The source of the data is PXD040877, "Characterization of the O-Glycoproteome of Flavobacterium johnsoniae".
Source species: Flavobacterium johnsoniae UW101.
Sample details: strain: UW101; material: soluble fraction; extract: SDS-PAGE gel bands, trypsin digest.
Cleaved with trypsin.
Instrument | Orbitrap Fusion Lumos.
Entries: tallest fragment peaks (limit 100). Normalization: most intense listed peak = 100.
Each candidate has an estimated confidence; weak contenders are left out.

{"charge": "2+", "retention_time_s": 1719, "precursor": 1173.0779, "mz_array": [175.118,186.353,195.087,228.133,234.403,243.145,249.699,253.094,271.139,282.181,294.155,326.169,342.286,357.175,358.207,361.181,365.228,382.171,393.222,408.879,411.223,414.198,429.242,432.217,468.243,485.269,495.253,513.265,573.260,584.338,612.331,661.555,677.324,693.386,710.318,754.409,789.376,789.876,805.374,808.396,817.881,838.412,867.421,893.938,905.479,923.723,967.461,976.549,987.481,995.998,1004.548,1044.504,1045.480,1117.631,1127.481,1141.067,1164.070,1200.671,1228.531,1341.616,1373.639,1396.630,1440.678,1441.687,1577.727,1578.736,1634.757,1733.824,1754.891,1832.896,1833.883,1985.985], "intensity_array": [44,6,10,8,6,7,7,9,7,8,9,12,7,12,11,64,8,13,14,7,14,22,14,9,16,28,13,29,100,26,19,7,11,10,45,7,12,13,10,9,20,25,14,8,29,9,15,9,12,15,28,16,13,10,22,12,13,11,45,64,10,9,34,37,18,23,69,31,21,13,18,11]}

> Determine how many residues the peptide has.
It contains 22 residues.

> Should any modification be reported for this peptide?
Yes, it carries carbamidomethylation on C14.

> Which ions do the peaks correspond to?
- 175.12: y1+ +R
- 361.18: y3+ +AD
- 573.26: y5+ +PD
- 710.32: y6+ +H
- 838.41: y7+ +K
- 967.46: y8+ +E
- 1127.48: y9+ +C[+57.0215]
- 1228.53: y10+ +T
- 1341.62: y11+ +L
- 1440.68: y12+ +V
- 1577.73: y13+ +H
- 789.38: y13++
- 1634.76: y14+ +G
- 817.88: y14++
- 1733.82: y15+ +V
- 867.42: y15++
- 1832.90: y16+ +V
- 228.13: b3+ +GGL
- 357.18: b4+ +E
- 414.20: b5+ +G
- 513.27: b6+ +V
- 612.33: b7+ +V
- 905.48: b10+ +VGH
- 1004.55: b11+ +V
- 1117.63: b12+ +L
- 495.25: b6-H2O+
- 693.39: b8-H2O+
- 1200.67: b13-H2O+
- 1754.89: b17-H2O+
- 485.27: a6+
- 584.34: a7+
- 976.55: a11+
- 1164.07: p-H2O++
- 195.09: int(GH)
- 294.16: int(VGH)
- 393.22: int(VVGH)
- 789.88: y13++ isotope
- 1441.69: y12+ isotope
- 1578.74: y13+ isotope

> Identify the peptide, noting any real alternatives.
GGLEGVVVGHVLTC[+57.0215]EKHPDADR
Conf.: almost certain, 99%

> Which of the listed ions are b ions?
b3, b4, b5, b6, b7, b10, b11 and b12.

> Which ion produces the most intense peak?
m/z 573.260 = y5+; the last 5 residues (PDADR), charge 1+.